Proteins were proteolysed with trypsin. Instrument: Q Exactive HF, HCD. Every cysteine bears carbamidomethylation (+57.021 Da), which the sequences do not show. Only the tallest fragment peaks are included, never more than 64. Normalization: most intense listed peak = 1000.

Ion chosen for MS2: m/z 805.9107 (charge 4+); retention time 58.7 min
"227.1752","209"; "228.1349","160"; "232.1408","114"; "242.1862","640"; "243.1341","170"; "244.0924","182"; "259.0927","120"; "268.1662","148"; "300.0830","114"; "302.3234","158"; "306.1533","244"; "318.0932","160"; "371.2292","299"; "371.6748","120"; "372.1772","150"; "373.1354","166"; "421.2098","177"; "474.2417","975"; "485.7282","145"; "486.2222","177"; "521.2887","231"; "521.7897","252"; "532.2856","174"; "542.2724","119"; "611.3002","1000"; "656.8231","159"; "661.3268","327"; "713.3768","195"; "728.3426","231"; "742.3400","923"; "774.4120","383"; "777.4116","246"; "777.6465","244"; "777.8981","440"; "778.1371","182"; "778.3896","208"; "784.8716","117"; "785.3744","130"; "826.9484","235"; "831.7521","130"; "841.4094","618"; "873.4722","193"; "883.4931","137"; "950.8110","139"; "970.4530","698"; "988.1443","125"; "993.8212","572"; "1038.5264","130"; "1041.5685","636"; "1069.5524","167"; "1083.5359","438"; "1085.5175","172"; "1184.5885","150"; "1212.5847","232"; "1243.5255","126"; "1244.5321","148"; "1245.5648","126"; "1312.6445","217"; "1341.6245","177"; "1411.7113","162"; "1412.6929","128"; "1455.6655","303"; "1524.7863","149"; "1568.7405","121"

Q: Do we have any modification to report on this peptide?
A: None to report.

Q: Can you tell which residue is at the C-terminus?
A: Arginine (R).

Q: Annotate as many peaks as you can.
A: [(474.2417, "y4"), (611.3002, "y5"), (306.1533, "y5++"), (742.3400, "y6"), (371.6748, "y6++"), (841.4094, "y7"), (421.2098, "y7++"), (970.4530, "y8"), (485.7282, "y8++"), (1083.5359, "y9"), (542.2724, "y9++"), (1212.5847, "y10"), (1341.6245, "y11"), (1455.6655, "y12"), (728.3426, "y12++"), (1568.7405, "y13"), (784.8716, "y13++"), (831.7521, "y21+++"), (950.8110, "y24+++"), (993.8212, "y25+++"), (777.6465, "y26++++"), (242.1862, "b2"), (371.2292, "b3"), (713.3768, "b12++"), (777.4116, "b13++"), (826.9484, "b14++"), (883.4931, "b15++"), (1069.5524, "b18++"), (228.1349, "internal VQ"), (243.1341, "internal EL"), (244.0924, "internal NE"), (259.0927, "internal EE"), (372.1772, "internal EEL"), (373.1354, "internal NEE"), (486.2222, "internal EEVQ"), (777.8981, "y26++++ iso1"), (785.3744, "y13++ iso1")]

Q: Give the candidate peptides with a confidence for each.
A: LKEELDALREEVQVLNEELEVMHGQNR (near certain)